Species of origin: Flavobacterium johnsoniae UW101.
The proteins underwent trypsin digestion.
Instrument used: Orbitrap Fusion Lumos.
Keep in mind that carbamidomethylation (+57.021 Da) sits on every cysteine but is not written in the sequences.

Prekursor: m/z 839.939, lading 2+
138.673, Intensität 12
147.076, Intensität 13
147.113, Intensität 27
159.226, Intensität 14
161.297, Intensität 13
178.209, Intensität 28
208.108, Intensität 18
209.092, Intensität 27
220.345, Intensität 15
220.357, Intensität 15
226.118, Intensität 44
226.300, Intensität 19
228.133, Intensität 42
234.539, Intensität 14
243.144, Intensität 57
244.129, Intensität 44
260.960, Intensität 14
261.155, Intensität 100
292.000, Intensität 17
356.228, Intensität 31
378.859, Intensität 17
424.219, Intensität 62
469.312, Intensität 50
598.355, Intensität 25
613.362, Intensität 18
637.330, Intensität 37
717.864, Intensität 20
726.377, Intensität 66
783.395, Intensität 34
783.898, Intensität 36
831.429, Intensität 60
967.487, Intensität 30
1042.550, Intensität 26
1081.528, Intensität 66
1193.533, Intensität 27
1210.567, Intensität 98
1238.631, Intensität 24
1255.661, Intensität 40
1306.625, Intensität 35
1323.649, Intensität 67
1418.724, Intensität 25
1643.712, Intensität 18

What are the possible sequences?
INKLENKSDNVYNK, 99%

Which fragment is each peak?
261.155 y2 | 1210.567 y10 | 1323.649 y11 | 726.377 y12(2+) | 1081.528 y9 | 424.219 y3 | 831.429 precursor-17(2+) | 243.144 y2-18 | 469.312 b4 | 244.129 y2-17 | 228.133 b2 | 1255.661 b11 | 637.330 y5 | 783.898 y13(2+) 13C | 1306.625 y11-17 | 783.395 y13(2+) | 356.228 b3 | 967.487 y8 | 1193.533 y10-17 | 147.113 y1 | 1042.550 b9 | 1418.724 b12 | 598.355 b5 | 1238.631 b11-17 | 717.864 y12-17(2+)

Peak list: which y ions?
y1, y2, y3, y5, y8, y9, y10, y11, y12 and y13.

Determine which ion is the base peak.
m/z 261.155 is y2: the last 2 residues (NK), charge 1+.

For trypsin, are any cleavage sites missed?
Yes, 2; the enzyme did not cut after K3 and K7.

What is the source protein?
Phosphate transport regulator (Fjoh_2577, A5FGR1), residues 154 to 167.